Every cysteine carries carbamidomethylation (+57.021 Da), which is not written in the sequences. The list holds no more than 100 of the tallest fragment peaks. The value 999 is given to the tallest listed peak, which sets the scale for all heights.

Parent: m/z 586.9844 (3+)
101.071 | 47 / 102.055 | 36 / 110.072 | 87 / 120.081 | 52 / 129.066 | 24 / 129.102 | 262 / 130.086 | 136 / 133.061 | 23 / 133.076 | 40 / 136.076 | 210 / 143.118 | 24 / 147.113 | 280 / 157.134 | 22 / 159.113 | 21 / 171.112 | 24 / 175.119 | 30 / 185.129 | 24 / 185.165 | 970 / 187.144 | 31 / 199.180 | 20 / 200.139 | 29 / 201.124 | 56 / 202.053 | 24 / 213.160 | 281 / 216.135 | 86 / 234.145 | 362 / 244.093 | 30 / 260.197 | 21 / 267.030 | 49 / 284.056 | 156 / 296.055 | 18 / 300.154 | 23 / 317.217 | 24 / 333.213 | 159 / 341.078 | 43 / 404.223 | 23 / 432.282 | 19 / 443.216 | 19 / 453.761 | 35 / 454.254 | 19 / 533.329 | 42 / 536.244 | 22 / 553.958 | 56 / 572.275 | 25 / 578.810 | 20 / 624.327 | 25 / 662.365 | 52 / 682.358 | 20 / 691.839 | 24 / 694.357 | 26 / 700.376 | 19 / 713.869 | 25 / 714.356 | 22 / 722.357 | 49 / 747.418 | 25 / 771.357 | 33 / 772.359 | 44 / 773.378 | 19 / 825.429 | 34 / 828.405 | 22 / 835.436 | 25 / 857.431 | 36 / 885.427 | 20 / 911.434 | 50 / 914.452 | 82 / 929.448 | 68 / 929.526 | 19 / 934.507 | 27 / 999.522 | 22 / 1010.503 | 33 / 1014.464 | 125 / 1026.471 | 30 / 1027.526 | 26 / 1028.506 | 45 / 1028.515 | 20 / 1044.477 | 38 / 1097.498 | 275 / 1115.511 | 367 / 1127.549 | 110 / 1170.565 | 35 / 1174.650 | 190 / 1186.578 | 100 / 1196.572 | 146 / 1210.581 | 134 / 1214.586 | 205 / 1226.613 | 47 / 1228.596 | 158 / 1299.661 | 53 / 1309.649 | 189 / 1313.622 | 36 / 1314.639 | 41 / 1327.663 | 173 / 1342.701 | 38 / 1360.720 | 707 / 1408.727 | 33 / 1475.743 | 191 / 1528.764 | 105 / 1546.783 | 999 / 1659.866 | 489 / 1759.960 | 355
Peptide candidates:
1. VLADIREHYETVVSK, very strong
Modified residues: none
Precursor mass error: +0.1 ppm
Matched intensity: 61%
Backbone bonds with an ion: 12 of 14
Protein: Si:dkeyp-113d7.4 protein (krt1-19e, Q1JQ08)
Protein's organism: Danio rerio
Residues whose order the peaks leave open: R6-H8
Matched peaks: 147.113 y1, 234.145 y2, 333.213 y3, 432.282 y4, 533.329 y5, 662.365 y6, 825.429 y7, 624.327 y10 2+, 1360.720 y11, 1475.743 y12, 1546.783 y13, 1659.866 y14, 553.958 y14 3+, 213.160 b2, 934.507 b8, 1226.613 b10, 1327.663 b11, 713.869 b12 2+, 129.102 y1-H2O, 130.086 y1-NH3, 216.135 y2-H2O, 1342.701 y11-H2O, 1528.764 y13-H2O, 1309.649 b11-H2O, 1408.727 b12-H2O, 185.165 a2, 1299.661 a11, 157.134 internal LA-CO, 185.129 internal LA, 201.124 internal TV, 300.154 internal LAD, 102.055 imm E, 110.072 imm H, 136.076 imm Y

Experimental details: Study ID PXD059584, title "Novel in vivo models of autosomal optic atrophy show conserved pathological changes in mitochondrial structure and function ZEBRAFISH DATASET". Organism of origin: Danio rerio. Protease used: trypsin. Note that the instrument was Q Exactive. Note that fragments of known charge are reported as if singly charged.